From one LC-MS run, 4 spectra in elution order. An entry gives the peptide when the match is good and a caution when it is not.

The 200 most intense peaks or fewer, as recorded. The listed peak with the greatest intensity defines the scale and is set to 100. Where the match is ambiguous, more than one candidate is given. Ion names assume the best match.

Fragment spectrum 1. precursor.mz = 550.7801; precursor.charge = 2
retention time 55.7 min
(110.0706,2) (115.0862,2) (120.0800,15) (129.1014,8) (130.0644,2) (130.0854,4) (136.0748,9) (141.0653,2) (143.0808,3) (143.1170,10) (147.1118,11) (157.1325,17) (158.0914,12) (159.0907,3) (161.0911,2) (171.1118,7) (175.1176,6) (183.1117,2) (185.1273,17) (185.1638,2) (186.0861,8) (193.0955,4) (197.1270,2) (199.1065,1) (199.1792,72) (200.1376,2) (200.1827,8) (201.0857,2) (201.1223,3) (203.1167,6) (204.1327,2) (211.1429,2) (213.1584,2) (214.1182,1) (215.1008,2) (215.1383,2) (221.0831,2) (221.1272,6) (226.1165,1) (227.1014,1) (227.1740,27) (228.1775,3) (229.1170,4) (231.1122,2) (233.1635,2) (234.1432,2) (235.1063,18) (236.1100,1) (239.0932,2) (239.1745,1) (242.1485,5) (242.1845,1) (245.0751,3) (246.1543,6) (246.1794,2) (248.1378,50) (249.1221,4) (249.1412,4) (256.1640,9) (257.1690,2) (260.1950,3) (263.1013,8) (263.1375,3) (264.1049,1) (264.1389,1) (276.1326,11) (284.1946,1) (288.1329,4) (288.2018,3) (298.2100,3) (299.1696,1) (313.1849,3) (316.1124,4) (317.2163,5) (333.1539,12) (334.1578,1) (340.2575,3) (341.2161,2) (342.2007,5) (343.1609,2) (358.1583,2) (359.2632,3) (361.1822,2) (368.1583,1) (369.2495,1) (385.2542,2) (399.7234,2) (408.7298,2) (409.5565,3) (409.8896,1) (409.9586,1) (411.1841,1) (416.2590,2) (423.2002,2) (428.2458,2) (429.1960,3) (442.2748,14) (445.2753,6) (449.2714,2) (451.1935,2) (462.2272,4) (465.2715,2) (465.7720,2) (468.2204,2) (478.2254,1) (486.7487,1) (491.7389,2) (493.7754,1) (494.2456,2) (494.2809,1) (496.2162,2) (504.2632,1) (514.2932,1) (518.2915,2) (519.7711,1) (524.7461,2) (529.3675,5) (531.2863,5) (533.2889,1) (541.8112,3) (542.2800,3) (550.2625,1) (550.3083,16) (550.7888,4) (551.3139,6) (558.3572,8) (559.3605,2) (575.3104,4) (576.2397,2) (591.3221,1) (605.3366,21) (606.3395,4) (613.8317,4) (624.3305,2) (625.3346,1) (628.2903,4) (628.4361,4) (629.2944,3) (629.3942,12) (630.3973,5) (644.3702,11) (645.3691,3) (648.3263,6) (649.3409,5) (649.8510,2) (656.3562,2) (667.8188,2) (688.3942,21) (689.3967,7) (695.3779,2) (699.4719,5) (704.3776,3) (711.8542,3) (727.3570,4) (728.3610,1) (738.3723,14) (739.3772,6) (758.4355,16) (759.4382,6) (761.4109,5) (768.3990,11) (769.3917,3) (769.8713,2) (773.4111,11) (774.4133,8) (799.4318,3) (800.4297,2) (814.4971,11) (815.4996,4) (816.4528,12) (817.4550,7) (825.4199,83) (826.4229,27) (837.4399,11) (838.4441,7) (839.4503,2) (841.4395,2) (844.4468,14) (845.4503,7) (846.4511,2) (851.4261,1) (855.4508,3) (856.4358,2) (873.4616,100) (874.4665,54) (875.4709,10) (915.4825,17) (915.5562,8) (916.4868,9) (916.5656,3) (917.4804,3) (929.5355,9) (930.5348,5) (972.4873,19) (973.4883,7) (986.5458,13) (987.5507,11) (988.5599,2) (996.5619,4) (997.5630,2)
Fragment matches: 120.0800: imm(F) | 136.0748: imm(Y) | 158.0914: y1-NH3 | 175.1176: y1 | 248.1378: a2 | 249.1412: a2 isotope | 276.1326: b2 | 288.2018: y2 | 333.1539: b3 | 334.1578: b3 isotope | 368.1583: int. FGY | 385.2542: y3 | 442.2748: y4 | 468.2204: a4 | 486.7487: y8++ | 496.2162: b4 | 605.3366: y5 | 606.3395: y5 isotope | 768.3990: y6 | 825.4199: y7 | 826.4229: y7 isotope | 972.4873: y8 | 973.4883: y8 isotope
Proposed sequence: (+57.02)-AFGYYGPLR
ID confidence: 0.85
Close rivals: another sequence or form 0.15

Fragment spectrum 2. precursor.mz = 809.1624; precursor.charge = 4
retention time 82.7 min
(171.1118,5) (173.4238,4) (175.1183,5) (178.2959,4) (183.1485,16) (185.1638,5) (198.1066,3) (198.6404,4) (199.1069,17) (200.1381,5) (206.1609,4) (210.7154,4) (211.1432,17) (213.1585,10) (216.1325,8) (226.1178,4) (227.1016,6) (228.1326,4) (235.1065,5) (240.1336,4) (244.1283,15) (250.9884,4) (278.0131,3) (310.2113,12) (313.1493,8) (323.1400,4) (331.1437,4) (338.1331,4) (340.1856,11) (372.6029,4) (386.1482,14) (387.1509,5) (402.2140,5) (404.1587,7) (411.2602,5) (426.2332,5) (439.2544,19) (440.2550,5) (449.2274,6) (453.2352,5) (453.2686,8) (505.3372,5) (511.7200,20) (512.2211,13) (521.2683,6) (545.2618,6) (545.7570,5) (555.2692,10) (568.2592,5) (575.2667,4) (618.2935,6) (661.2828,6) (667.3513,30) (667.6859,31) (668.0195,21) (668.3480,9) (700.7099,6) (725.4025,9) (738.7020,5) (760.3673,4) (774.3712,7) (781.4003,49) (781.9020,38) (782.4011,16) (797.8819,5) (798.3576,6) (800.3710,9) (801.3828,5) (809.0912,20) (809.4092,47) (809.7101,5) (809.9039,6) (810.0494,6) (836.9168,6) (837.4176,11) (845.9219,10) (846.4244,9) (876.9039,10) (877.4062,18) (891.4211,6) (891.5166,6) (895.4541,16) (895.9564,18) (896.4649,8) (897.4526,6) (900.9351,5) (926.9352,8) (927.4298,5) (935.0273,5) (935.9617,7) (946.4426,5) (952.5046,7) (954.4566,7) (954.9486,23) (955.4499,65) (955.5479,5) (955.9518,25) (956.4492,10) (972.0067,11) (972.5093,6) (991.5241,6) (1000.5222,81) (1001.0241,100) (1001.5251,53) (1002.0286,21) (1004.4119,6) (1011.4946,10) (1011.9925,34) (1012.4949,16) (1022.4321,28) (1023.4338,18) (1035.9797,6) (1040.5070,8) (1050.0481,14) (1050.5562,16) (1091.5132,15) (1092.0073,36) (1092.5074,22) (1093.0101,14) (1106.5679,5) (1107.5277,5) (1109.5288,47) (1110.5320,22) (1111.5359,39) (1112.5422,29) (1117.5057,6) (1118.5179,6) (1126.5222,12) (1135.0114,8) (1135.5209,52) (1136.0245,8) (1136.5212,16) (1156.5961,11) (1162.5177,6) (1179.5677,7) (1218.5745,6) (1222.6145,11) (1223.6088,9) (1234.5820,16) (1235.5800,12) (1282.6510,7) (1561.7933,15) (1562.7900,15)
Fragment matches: 175.1183: y1 | 200.1381: y3-NH3++ | 235.1065: b2 | 310.2113: int. IVP | 340.1856: int. PEI | 439.2544: int. PIVE | 440.2550: int. PIVE isotope | 449.2274: y7++ | 453.2686: int. PEIL | 521.2683: y13+++ | 555.2692: y9++ | 667.3513: y17+++ | 667.6859: y17+++ isotope | 668.0195: y17+++ 2nd isotope | 668.3480: y17+++ 3rd isotope | 725.4025: y5 | 781.4003: y13++ | 781.9020: y13++ isotope | 782.4011: y13++ 2nd isotope | 836.9168: y14-H2O++ | 837.4176: y14-H2O++ isotope | 845.9219: y14++ | 846.4244: y14++ isotope | 895.4541: y15++ | 895.9564: y15++ isotope | 896.4649: y15++ 2nd isotope | 897.4526: y7 | 991.5241: y17-H2O++ | 1000.5222: y17++ | 1001.0241: y17++ isotope | 1001.5251: y17++ 2nd isotope | 1002.0286: y17++ 3rd isotope | 1022.4321: b9 | 1023.4338: b9 isotope | 1050.0481: y18++ | 1050.5562: y18++ isotope | 1091.5132: y9-H2O | 1107.5277: a10 | 1109.5288: y9 | 1110.5320: y9 isotope | 1117.5057: b10-H2O | 1118.5179: b10-H2O isotope | 1135.5209: b10 | 1136.5212: b10 isotope | 1222.6145: y10 | 1223.6088: y10 isotope | 1234.5820: b11 | 1235.5800: b11 isotope | 1561.7933: y13 | 1562.7900: y13 isotope
Proposed sequence: YASIC(+57.02)QQNGIVPIVEPEILPDGDH(+57.02)DLKR
ID confidence: 0.25
Close rivals: YASIC(+57.02)QQNGIVPIVEPEILPDGDHDLK(+57.02)R 0.05; YASIC(+57.02)QQNGIVPIVEPEILPDGDHD(+57.02)LKR 0.05; another sequence or form 0.65
The peaks do not settle the modification site.

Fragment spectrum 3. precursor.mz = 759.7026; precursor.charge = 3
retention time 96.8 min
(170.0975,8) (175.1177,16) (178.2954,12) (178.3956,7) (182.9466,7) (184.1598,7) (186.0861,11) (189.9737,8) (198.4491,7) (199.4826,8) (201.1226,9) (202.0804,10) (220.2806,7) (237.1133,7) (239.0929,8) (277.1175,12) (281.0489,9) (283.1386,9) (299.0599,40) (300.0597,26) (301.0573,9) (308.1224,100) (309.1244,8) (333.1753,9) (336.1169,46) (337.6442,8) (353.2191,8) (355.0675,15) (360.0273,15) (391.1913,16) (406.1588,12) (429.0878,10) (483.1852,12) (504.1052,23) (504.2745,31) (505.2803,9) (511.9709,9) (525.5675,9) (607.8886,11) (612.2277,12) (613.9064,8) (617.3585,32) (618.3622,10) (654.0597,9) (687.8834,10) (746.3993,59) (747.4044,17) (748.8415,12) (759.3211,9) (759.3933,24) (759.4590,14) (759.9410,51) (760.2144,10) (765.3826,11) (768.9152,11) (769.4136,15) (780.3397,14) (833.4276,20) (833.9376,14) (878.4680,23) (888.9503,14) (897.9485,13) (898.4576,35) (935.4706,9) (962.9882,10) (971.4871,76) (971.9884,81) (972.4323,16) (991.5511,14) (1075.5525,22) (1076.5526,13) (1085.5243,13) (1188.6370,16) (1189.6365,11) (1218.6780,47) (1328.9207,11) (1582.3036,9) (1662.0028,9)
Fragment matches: 175.1177: y1 | 277.1175: int. FE | 308.1224: a2 | 309.1244: a2 isotope | 336.1169: b2 | 391.1913: y3 | 406.1588: int. FEE | 483.1852: b3 | 504.2745: y4 | 505.2803: y4 isotope | 612.2277: b4 | 617.3585: y5 | 618.3622: y5 isotope | 746.3993: y6 | 747.4044: y6 isotope | 768.9152: y13++ | 769.4136: y13++ isotope | 833.4276: y14++ | 888.9503: y15-H2O++ | 897.9485: y15++ | 971.4871: y16++ | 971.9884: y16++ isotope | 1075.5525: y9 | 1076.5526: y9 isotope | 1188.6370: y10 | 1189.6365: y10 isotope
Proposed sequence: (+57.02)-DYFEEYGKIDTIEIITDR
ID confidence: 0.70
Close rivals: another sequence or form 0.30

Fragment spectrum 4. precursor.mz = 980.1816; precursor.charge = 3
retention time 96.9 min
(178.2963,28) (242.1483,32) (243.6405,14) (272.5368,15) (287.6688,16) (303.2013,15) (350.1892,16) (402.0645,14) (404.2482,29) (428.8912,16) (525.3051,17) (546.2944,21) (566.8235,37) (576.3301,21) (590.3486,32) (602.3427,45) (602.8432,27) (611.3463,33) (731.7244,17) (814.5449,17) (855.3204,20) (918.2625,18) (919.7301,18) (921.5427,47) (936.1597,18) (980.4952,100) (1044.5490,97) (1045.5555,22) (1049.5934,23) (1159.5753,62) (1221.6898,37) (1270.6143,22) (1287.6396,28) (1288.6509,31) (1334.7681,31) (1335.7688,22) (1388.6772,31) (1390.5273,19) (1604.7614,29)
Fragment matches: none
Proposed sequence: unidentified

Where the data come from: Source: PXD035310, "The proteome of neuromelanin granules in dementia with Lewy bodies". Sample: Homo sapiens. Exploratory study of the proteome of neuromelanin granules and the surrounding substantia nigra tissue, isolated by laser microdissection from post-mortem brains of dementia with Lewy bodies cases and healthy controls. Global label-free data-dependent proteomics was validated by targeted parallel reaction monitoring. Digested with trypsin. Run on Orbitrap Fusion Lumos, fragmented with HCD.